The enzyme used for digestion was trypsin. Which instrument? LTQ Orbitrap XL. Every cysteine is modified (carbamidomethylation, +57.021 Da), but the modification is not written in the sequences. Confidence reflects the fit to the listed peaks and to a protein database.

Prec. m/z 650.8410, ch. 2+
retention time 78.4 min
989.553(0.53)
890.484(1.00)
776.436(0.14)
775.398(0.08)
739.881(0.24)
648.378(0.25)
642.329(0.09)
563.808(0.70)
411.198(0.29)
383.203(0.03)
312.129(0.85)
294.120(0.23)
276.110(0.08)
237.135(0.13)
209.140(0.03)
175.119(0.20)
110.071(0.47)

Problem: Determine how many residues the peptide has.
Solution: Number of residues: 12.

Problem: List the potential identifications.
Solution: SSHVNQGGFVLR
Est. probability: 99%

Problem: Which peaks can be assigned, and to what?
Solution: y1 = 175.12, y6 = 648.38, y7 = 776.44, y8 = 890.48, y9 = 989.55, y10^2 = 563.81, b3 = 312.13, b4 = 411.20, b3-18 = 294.12, a4 = 383.20, precursor-17^2 = 642.33, int. HV-28 = 209.14, int. HV = 237.14, imm H = 110.07